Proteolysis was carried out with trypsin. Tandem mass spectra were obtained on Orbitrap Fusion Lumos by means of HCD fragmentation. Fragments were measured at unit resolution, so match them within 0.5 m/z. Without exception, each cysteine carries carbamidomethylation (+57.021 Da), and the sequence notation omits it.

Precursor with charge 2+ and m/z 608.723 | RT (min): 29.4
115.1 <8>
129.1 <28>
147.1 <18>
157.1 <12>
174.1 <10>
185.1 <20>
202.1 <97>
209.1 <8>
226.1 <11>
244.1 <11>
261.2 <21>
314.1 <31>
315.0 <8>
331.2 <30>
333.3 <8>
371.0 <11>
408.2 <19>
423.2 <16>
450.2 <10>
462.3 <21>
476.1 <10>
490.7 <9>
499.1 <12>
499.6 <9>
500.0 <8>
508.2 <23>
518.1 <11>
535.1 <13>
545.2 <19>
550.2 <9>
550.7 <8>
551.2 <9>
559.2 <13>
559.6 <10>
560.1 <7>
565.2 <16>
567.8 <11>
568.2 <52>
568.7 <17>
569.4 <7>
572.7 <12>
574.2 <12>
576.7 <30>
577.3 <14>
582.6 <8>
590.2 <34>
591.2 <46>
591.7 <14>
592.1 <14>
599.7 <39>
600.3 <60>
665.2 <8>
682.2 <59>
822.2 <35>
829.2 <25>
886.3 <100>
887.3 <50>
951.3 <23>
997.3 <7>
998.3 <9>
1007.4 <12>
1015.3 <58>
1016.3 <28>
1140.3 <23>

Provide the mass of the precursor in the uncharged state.
Result 1215.431 Da; calc: (m/z − 1.00728) × 2.

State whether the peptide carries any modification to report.
Yes. On the peptide: oxidation on M5 and oxidation on M8.

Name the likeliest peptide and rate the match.
SNEGM[+15.9949]NCM[+15.9949]NK
Probability correct: 99%

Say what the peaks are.
| m/z | ion |
|---|---|
| 886.3 | y(7) |
| 202.1 | b(2) |
| 682.2 | y(5) |
| 1015.3 | y(8) |
| 568.2 | y(4) |
| 887.3 | y(7) M+1 |
| 599.7 | prec-18^2+ |
| 314.1 | b(3)-17 |
| 331.2 | b(3) |
| 1016.3 | y(8) M+1 |
| 129.1 | y(1)-18 |
| 829.2 | y(6) |
| 508.2 | y(8)^2+ |
| 261.2 | y(2) |
| 185.1 | b(2)-17 |
| 408.2 | y(3) |
| 147.1 | y(1) |
| 565.2 | y(9)^2+ |
| 535.1 | b(5) |
| 371.0 | b(4)-17 |
| 518.1 | b(5)-17 |
| 244.1 | y(2)-17 |
| 174.1 | a(2) |
| 551.2 | y(4)-17 |
| 998.3 | y(8)-17 |
| 550.2 | y(4)-18 |
| 997.3 | y(8)-18 |

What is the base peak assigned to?
The m/z 886.3 peak is y(7), meaning the last 7 residues (GMNCMNK), charge 1+.

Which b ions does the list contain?
b2, b3 and b5.

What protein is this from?
Signal peptide, CUB and EGF-like domain-containing protein 1 (Scube1, Q6NZL8), residues 160 to 169.

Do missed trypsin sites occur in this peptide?
None were missed.